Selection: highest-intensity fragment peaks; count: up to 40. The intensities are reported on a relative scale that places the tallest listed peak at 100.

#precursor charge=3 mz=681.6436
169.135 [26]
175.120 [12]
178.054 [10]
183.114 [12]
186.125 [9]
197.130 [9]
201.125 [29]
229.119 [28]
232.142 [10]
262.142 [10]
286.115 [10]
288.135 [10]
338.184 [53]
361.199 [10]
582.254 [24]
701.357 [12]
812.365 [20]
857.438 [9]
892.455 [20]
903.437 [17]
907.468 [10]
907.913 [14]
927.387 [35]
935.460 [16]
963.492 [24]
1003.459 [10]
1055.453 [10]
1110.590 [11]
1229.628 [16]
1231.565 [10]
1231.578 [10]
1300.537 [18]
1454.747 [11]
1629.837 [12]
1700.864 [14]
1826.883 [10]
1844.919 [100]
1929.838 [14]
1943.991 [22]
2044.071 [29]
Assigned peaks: [(175.120, "y1 +R"), (338.184, "y2 +Y"), (582.254, "y4 +ED"), (812.365, "y6 +MV"), (927.387, "y7 +D"), (1055.453, "y8 +Q"), (1300.537, "y10 +NM"), (907.913, "y14++"), (1929.838, "y15 +D"), (229.119, "b2 +LD"), (857.438, "b7"), (1231.565, "b10 +MQD"), (201.125, "a2")]
Proposed peptide: LDSELK[Carbamidomethyl]NMQDMVEDYR
Confidence in the match: 0.60
Not ruled out: LDSE[Carbamidomethyl]LKNMQDMVEDYR, probability 0.15
Neutral mass: 2041.909 Da

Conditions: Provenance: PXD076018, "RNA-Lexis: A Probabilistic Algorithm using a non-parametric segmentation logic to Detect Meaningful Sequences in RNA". The sample was obtained from Homo sapiens. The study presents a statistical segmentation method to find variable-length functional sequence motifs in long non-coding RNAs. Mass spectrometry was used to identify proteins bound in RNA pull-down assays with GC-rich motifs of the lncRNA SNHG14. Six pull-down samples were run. Protein cleavage by trypsin. Source instrument: Orbitrap Exploris 480. Fragment m/z values are singly charged equivalents where a charge could be assigned, and as recorded otherwise.